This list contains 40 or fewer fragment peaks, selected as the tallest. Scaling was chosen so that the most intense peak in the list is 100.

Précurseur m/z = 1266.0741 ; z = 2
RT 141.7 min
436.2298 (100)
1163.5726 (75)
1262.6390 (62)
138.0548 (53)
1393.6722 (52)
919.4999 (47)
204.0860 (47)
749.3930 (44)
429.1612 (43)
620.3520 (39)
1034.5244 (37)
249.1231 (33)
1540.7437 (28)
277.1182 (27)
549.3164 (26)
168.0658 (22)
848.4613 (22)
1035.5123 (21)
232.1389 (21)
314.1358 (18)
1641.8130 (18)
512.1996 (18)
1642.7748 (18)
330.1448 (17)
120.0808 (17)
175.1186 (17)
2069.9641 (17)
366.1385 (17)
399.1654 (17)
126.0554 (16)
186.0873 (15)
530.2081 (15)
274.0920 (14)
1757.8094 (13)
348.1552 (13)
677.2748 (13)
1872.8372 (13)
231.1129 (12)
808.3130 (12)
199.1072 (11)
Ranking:
- EFANPTDDTFMVEDAVEAIGFGR [confident, 99%]
Formula: C111H163N27O39S; Calculated mass: 2530.1322 Da; Precursor mass error: +0.6 ppm; Backbone bonds with an ion: 16 of 22; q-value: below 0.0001; Protein match: Synaptic vesicle 2-related protein (Svop, Q8BFT9); Organism: Mus musculus; Measured neutral mass: 2530.134 Da; Order not fixed by the main ion series: E1-F2, P5-T9, G20-F21
Peak labels:
* 175.1186 = y1 +R
* 232.1389 = y2 +G
* 436.2298 = y4 +GF
* 549.3164 = y5 +I
* 620.3520 = y6 +A
* 749.3930 = y7 +E
* 848.4613 = y8 +V
* 919.4999 = y9 +A
* 1034.5244 = y10 +D
* 1163.5726 = y11 +E
* 1262.6390 = y12 +V
* 1393.6722 = y13 +M
* 1540.7437 = y14 +F
* 2069.9641 = y19
* 277.1182 = b2 +EF
* 348.1552 = b3 +A
* 330.1448 = b3-H2O
* 249.1231 = a2
* 186.0873 = internal-AN
* 199.1072 = internal-PT
* 314.1358 = internal-PTD
* 429.1612 = internal-PTDD
* 530.2081 = internal-PTDDT
* 677.2748 = internal-PTDDTF
* 120.0808 = imm(F)

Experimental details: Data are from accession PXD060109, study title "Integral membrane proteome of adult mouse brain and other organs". The biological material was derived from Mus musculus. Conditions of this sample: genotype: wild type; material: forebrain; extract: integral membrane fraction (carbonate-extracted); time: adult. The proteins had been digested by trypsin.